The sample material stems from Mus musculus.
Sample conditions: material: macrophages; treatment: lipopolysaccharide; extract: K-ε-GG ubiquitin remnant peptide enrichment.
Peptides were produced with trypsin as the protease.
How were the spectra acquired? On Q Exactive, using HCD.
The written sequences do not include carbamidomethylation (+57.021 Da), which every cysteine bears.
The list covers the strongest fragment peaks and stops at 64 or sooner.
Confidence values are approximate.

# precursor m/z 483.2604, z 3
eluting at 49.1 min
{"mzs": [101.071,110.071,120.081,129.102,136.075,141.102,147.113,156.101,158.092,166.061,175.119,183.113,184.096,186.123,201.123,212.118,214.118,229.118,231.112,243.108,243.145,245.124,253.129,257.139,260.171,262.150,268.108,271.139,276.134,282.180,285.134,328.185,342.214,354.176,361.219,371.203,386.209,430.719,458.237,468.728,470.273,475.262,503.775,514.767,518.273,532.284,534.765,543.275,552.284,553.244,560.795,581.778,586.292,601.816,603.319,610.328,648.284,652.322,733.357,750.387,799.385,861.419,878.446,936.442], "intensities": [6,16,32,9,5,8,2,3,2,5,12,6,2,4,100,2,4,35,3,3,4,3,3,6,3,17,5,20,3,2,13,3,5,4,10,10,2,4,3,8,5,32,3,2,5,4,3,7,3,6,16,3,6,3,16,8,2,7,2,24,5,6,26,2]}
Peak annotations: a2 (201.123) | b2 (229.118) | imm. F (120.081) | y4 (475.262) | y7 (878.446) | y6 (750.387) | y2 (262.150) | y8^2+ (560.795) | y5 (603.319) | y1 (175.119) | int. K(+114.04)Q (371.203) | y3 (361.219) | y9^2+ (610.328) | y5-NH3 (586.292) | y7-NH3 (861.419) | imm. Q (101.071) | int. VK(+114.04) (342.214) | int. K(+114.04)QF (518.273) | int. VK(+114.04)Q (470.273) | y7-H2O^2+ (430.719) | int. NV (214.118) | int. NV-CO (186.123) | y9-NH3^2+ (601.816) | b3 (328.185) | y8-NH3^2+ (552.284) | y2-NH3 (245.124) | int. QF (276.134) | int. QN (243.108) | y4-NH3 (458.237) | y6-NH3 (733.357) | y1-NH3 (158.092)
Candidate: DLVK(+114.04)QFQNVSR, high, 99%
Mods: a diglycine remnant of ubiquitin on K4 | Chemical formula: C62H102N20O20 | Precursor error: +1.0 ppm | Explained intensity: 70% | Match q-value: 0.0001 | Neutral mass: 1446.759 Da | Stretches of unproven order: D1-L2